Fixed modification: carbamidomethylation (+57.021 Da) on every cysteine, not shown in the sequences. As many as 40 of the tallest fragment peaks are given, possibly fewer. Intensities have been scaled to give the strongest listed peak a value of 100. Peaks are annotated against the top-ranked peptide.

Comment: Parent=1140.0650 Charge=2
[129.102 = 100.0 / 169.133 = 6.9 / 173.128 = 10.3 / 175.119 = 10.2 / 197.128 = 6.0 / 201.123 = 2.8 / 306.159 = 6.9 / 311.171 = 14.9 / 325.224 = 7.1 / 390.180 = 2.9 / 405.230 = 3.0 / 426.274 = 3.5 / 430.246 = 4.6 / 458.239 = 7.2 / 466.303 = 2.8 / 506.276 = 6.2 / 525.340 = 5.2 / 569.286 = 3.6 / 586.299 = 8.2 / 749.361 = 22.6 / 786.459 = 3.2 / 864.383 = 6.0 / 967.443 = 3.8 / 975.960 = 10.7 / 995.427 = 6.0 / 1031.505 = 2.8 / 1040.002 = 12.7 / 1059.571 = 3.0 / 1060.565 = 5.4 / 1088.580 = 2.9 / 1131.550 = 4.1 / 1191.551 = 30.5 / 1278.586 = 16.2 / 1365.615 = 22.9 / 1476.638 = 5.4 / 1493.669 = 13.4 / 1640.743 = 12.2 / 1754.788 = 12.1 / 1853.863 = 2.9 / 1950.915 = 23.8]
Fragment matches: {"internal PV-CO": 169.133, "a2": 173.128, "y1": 175.119, "internal PV": 197.128, "b2": 201.123, "y2": 306.159, "internal PVN": 311.171, "internal KPV": 325.224, "internal NFQ": 390.180, "y3": 405.230, "b4": 426.274, "internal PVNF": 458.239, "y4": 506.276, "b5": 525.340, "internal PVNFQ": 586.299, "y6": 749.361, "b7": 786.459, "y7": 864.383, "y17-NH3++": 967.443, "y17++": 975.960, "y8": 995.427, "y18-NH3++": 1031.505, "y18++": 1040.002, "b10": 1088.580, "prec-NH3++": 1131.550, "y10": 1191.551, "y11": 1278.586, "y12": 1365.615, "y13-NH3": 1476.638, "y13": 1493.669, "y14": 1640.743, "y15": 1754.788, "y16": 1853.863, "y17": 1950.915}
Top hit: SIKPVNFQSSPVMDNETVMR
Conf.: confident
Runners-up: -
PTMs: none; Precursor error: +3.0 ppm; Explained intensity: 73%; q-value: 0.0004; Source protein: glutamate synthase (ferredoxin) (LOC100827937, I1GRK9); Taxon: Brachypodium distachyon; Precursor neutral mass: 2278.115 Da; Residues whose order the peaks leave open: S1-I2, P11-V12, N15-E16

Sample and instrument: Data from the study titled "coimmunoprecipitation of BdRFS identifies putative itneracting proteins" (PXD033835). Species sampled: Brachypodium distachyon. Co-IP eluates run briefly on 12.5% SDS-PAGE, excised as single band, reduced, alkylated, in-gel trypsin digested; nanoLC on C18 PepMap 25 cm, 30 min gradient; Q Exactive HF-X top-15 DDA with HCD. Recorded for this sample: material: leaf; health: healthy; extract: co-immunoprecipitation eluate, in-gel trypsin digest. Digestion was done with trypsin. Fragmentation used: HCD.